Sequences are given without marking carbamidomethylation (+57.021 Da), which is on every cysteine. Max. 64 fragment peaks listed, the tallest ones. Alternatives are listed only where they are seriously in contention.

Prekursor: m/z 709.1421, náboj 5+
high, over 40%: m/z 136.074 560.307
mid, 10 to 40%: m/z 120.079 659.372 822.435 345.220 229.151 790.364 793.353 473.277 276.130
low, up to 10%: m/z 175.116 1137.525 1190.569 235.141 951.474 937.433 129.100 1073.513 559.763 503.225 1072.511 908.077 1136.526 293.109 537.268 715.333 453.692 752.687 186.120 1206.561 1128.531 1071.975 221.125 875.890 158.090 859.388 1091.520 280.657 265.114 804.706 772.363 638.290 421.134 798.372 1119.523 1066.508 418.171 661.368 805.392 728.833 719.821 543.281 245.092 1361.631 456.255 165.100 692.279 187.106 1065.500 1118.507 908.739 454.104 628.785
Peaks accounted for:
136.074	immonium Y
560.307	y5+
120.079	immonium F
659.372	y6+
822.435	y7+
345.220	y3+
790.364	b8+
473.277	y4+
276.130	int FQ
175.116	y1+
951.474	y8+
937.433	b9+
559.763	b11-H2O++
1072.511	y20-H2O++
1136.526	b11+
293.109	int YE
186.120	b2+
158.090	y1-NH3+
280.657	y5++
265.114	int YE-CO
772.363	b8-H2O+
1119.523	y31+++
1066.508	b10+ isotope
543.281	y5-NH3+
245.092	int PM[+15.9949]
456.255	y4-NH3+
187.106	int SV
1065.500	b10+
1118.507	b11-H2O+
Proposed peptide: GKGM[+15.9949]VDSVFQAPM[+15.9949]GTGTHHAVLSSYEYVSQGLR (prob. 90%)
Chemical formula: C153H237N43O50S2
Monoisotopic mass: 3540.6766 Da
Backbone bonds with an ion: 12 of 32
Measured neutral mass: 3540.674 Da
Order taken from the database: G1-K2, G3-V8, P12-Y25, G31-L32

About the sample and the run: Source species: Arabidopsis thaliana. Cleaved with trypsin. The spectra come from Orbitrap Exploris 480, and fragmentation was by HCD.